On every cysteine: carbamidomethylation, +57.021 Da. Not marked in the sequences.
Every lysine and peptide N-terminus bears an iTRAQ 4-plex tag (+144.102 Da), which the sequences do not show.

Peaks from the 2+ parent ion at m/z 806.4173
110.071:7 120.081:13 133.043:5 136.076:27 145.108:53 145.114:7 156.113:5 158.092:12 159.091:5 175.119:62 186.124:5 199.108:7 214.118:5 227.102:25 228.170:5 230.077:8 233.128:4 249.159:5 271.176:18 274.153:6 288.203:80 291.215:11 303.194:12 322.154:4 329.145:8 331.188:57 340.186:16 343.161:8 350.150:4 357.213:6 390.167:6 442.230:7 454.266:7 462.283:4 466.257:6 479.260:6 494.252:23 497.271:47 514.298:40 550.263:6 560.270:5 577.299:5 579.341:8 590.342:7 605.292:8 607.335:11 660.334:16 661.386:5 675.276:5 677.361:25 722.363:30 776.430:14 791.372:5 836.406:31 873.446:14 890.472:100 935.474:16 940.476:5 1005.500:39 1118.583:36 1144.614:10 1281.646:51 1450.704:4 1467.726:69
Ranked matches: {"WYLDNVYPELR": 0.99}
Modified residues: only the fixed ones; Elemental formula: C74[13C]3H110N17[15N]O20; Calculated monoisotopic mass: 1610.8215 Da; Mass error: -0.9 ppm; Share of listed intensity explained: 80%; Cleavages seen: 9 of 10; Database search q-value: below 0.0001; Source protein: Polypeptide N-acetylgalactosaminyltransferase 2 (Galnt2, Q6PB93); Location: 427-437; Species: Mus musculus
Identified fragments:
110.071 7 ?
120.081 13 ?
133.043 5 ?
136.076 27 imm Y
145.108 53 tag ion
145.114 7 ?
156.113 5 ?
158.092 12 y1-NH3
159.091 5 imm W
175.119 62 y1
186.124 5 internal NV-CO
199.108 7 internal PE-CO
214.118 5 internal NV
227.102 25 internal PE
228.170 5 ?
230.077 8 internal DN
233.128 4 ?
249.159 5 ?
271.176 18 y2-NH3
274.153 6 ?
288.203 80 y2
291.215 11 ?
303.194 12 a1
322.154 4 ?
329.145 8 internal DNV
331.188 57 b1
340.186 16 internal PEL
343.161 8 internal LDN
350.150 4 ?
357.213 6 ?
390.167 6 internal YPE
442.230 7 internal LDNV
454.266 7 ?
462.283 4 ?
466.257 6 a2
479.260 6 ?
494.252 23 b2
497.271 47 y4-NH3
514.298 40 y4
550.263 6 ?
560.270 5 ?
577.299 5 ?
579.341 8 a3
590.342 7 ?
605.292 8 ?
607.335 11 b3
660.334 16 y5-NH3
661.386 5 ?
675.276 5 ?
677.361 25 y5
722.363 30 b4
776.430 14 y6
791.372 5 ?
836.406 31 b5
873.446 14 y7-NH3
890.472 100 y7
935.474 16 b6
940.476 5 ?
1005.500 39 y8
1118.583 36 y9
1144.614 10 ?
1281.646 51 y10
1450.704 4 ?
1467.726 69 ?

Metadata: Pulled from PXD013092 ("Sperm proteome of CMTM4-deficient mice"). Sample source (organism): Mus musculus. Experimental condition: material: sperm; itraq mix: Cmtm4 knockout and wild type. Cleaved with trypsin. Spectra were acquired on Q Exactive.